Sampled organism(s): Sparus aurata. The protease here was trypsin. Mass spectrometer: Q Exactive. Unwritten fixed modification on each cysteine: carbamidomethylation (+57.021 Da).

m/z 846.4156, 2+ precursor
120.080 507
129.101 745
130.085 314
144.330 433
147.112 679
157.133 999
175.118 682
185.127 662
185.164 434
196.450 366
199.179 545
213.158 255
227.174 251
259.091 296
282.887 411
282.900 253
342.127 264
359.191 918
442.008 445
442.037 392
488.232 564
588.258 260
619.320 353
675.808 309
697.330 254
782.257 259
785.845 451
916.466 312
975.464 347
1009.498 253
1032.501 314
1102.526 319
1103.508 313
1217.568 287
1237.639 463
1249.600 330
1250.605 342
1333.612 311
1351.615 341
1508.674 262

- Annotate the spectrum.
  157.133 a_2 | 359.191 y_3 | 129.101 y_1-H2O | 147.112 y_1 | 185.127 b_2 | 120.080 imm(F) | 1250.605 y_11 iso1 | 1249.600 y_11 | 1102.526 y_10 | 130.085 y_1-NH3 | 916.466 y_8 | 1333.612 b_12 | 588.258 y_5

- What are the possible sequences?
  {"ALEEFADSIKNDPDK": "probable, 90%"}

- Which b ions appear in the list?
  b2 and b12.

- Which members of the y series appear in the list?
  y1, y3, y5, y8, y10 and y11.